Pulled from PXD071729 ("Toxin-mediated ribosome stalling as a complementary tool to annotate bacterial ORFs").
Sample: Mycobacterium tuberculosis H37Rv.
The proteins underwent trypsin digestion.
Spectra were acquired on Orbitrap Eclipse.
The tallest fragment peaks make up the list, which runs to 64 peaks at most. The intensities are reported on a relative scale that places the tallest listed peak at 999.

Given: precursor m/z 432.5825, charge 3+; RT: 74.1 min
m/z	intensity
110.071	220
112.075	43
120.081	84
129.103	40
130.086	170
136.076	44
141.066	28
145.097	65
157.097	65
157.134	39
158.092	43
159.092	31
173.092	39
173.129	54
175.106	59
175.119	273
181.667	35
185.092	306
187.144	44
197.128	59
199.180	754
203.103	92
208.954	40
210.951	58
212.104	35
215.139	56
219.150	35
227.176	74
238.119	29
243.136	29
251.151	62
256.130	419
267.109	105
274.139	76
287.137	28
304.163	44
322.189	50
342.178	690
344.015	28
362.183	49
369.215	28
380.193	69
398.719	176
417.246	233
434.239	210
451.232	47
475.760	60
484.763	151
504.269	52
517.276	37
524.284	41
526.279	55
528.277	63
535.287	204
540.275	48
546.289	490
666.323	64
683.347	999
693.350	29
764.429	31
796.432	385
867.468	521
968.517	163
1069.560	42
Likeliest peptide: LITTALHELER 99%
PTMs: none
Formula: C57H98N16O18
Error: +0.9 ppm
Matched intensity: 87%
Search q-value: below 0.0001
Taxon: Mycobacterium tuberculosis
Observed mass: 1294.726 Da
Order not shown by the fragments: none
Peak labels:
m/z 175.119: y1 +R
m/z 304.163: y2 +E
m/z 417.246: y3 +L
m/z 546.289: y4 +E
m/z 683.347: y5 +H
m/z 342.178: y5²⁺
m/z 796.432: y6 +L
m/z 398.719: y6²⁺
m/z 867.468: y7 +A
m/z 434.239: y7²⁺
m/z 968.517: y8 +T
m/z 484.763: y8²⁺
m/z 1069.560: y9 +T
m/z 535.287: y9²⁺
m/z 227.176: b2 +LI
m/z 158.092: y1-NH3
m/z 287.137: y2-NH3
m/z 528.277: y4-H2O
m/z 666.323: y5-NH3
m/z 475.760: y8-H2O²⁺
m/z 526.279: y9-H2O²⁺
m/z 199.180: a2
m/z 145.097: internal TA-CO
m/z 173.092: internal TA
m/z 175.106: internal TT-CO
m/z 185.092: internal TT-H2O
m/z 187.144: internal IT-CO
m/z 197.128: internal IT-H2O
m/z 203.103: internal TT
m/z 215.139: internal IT
m/z 243.136: internal EL
m/z 251.151: internal LH
m/z 256.130: internal TTA-H2O
m/z 267.109: internal HE
m/z 274.139: internal TTA
m/z 322.189: internal ALH
m/z 362.183: internal LHE-H2O
m/z 380.193: internal LHE
m/z 451.232: internal ALHE
m/z 110.071: imm. H